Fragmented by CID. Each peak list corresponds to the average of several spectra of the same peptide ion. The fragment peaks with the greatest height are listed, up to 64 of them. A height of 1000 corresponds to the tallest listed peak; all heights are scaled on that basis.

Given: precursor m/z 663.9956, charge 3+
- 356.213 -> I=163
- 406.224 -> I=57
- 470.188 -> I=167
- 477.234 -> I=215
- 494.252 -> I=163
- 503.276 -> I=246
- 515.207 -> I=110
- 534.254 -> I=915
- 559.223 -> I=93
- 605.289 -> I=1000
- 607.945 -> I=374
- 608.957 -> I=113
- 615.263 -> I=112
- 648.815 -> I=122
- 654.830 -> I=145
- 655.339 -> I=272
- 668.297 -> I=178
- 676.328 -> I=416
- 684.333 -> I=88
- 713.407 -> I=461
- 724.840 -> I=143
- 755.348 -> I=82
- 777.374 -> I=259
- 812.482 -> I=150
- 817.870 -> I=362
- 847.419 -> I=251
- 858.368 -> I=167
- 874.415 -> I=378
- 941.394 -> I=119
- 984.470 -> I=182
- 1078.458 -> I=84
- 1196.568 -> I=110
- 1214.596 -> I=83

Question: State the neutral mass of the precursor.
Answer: Computed: 1988.965 Da. Method: (m/z − 1.00728) × 3.

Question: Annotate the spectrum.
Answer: 477.234 = y5 | 534.254 = y6 | 605.289 = y7 | 676.328 = y8 | 777.374 = y9 | 1078.458 = y12 | 668.297 = y14++ | 724.840 = y15++ | 817.870 = y17++ | 874.415 = y18++ | 356.213 = b3 | 648.815 = b12-H2O++ | 684.333 = b13-H2O++

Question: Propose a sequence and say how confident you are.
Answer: {"ELLGELKEDGETAAGGSSAR": "99%"}

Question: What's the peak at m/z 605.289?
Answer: At m/z 605.289: y7, corresponding to the last 7 residues (AGGSSAR), charge 1+.

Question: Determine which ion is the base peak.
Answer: m/z 605.289 is labelled y7, which refers to the last 7 residues (AGGSSAR), charge 1+.